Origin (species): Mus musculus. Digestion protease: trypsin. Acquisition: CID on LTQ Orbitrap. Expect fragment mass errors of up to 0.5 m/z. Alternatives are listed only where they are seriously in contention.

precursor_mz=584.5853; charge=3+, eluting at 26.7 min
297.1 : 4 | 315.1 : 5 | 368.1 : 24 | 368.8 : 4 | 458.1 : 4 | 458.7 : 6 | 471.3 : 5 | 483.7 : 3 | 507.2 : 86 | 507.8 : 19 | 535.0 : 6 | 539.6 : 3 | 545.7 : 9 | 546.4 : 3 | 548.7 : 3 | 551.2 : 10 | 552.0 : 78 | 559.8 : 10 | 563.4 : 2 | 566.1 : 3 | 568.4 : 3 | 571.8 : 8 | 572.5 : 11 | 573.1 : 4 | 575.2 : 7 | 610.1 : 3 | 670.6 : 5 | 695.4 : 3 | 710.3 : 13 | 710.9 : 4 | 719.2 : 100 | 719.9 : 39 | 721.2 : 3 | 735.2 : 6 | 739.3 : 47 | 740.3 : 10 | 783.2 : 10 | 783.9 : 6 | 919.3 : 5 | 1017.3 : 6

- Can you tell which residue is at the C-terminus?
  The residue is arginine (R).

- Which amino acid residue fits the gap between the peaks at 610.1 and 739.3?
  It works out to 129.2, which fits glutamate (E) (residue mass 129.0).

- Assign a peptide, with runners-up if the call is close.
  DAKPPTEPT[Phospho]PS[Phospho]PQAR
How sure: confident

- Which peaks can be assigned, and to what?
  297.1 (b3-H2O), 315.1 (b3), 368.1 (y6²⁺), 471.3 (y4), 507.2 (y8²⁺), 548.7 (b10-H2O²⁺), 552.0 (p-H3PO4³⁺), 571.8 (y9²⁺), 573.1 (y10-H3PO4²⁺), 610.1 (b6), 710.3 (y12-H2O²⁺), 719.2 (y12²⁺), 721.2 (b7-H2O), 735.2 (y6), 739.3 (b7), 783.2 (y13²⁺), 1017.3 (b9)

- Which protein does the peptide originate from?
  P2Y purinoceptor 2 (P2ry2, P35383), residues 319 to 333.